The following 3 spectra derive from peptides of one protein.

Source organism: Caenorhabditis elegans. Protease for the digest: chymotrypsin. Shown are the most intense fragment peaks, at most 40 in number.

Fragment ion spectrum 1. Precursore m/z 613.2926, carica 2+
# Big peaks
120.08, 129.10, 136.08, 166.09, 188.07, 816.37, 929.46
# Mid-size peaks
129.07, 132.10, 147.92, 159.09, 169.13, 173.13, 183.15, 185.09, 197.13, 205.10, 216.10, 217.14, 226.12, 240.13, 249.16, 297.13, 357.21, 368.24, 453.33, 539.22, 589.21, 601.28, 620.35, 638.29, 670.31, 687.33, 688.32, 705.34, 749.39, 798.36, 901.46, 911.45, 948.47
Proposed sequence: KVEDESQLMF - 0.99
Peak assignments: 120.08 (immonium F) | 166.09 (y1) | 216.10 (int SQ) | 297.13 (y2) | 357.21 (b3) | 601.28 (b5) | 670.31 (b6-H2O) | 688.32 (b6) | 798.36 (b7-H2O) | 816.37 (b7) | 901.46 (a8) | 911.45 (b8-H2O) | 929.46 (b8)

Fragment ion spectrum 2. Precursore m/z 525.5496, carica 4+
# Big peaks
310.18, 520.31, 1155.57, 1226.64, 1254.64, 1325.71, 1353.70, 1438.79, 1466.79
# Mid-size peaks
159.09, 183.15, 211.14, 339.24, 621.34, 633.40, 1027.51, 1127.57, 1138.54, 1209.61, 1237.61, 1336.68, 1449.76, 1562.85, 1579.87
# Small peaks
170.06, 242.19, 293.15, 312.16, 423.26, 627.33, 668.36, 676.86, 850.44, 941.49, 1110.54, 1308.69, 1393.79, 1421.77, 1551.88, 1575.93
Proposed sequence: WVDREARNQVVILPIKY - 0.99
Peak assignments: 159.09 (immonium W) | 183.15 (int LP-CO) | 211.14 (int LP) | 242.19 (int IK) | 293.15 (y2-NH3) | 310.18 (y2) | 339.24 (int PIK) | 423.26 (y3) | 520.31 (y4) | 633.40 (y5) | 1027.51 (b8) | 1127.57 (a9) | 1138.54 (b9-NH3) | 1155.57 (b9) | 1226.64 (a10) | 1237.61 (b10-NH3) | 1254.64 (b10) | 1325.71 (a11) | 1336.68 (b11-NH3) | 1353.70 (b11) | 1438.79 (a12) | 1449.76 (b12-NH3) | 1466.79 (b12) | 1551.88 (a13) | 1562.85 (b13-NH3) | 1579.87 (b13)

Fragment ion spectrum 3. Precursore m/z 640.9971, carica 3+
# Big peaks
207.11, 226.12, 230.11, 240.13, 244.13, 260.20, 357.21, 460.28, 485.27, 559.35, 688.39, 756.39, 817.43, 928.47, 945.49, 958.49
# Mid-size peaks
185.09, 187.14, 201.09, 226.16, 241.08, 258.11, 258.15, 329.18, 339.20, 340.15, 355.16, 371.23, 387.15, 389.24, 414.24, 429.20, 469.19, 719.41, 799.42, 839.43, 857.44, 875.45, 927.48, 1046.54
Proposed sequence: DKIQSTTTTQEEVAEKL - 0.99
Peak assignments: 201.09 (int AE) | 226.12 (b2-H2O) | 230.11 (int TQ) | 240.13 (int EK-H2O) | 244.13 (b2) | 258.11 (int QE) | 258.15 (int EK) | 260.20 (y2) | 329.18 (int IQS) | 339.20 (b3-H2O) | 357.21 (b3) | 371.23 (y3-H2O) | 387.15 (int QEE) | 389.24 (y3) | 429.20 (int EEVA) | 460.28 (y4) | 485.27 (b4) | 559.35 (y5) | 688.39 (y6) | 756.39 (b7-H2O) | 799.42 (y7-H2O) | 817.43 (y7) | 839.43 (y15++) | 857.44 (b8-H2O) | 875.45 (b8) | 927.48 (y8-H2O) | 928.47 (y8-NH3) | 945.49 (y8) | 958.49 (b9-H2O) | 1046.54 (y9)

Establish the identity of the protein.
WD_REPEATS_REGION domain-containing protein (CELE_T02H6.1, A9D0C6).

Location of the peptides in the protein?
DKIQSTTTTQEEVAEKL (91-107), KVEDESQLMF (308-317), WVDREARNQVVILPIKY (445-461).

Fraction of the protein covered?
44 out of 518 residues (8%).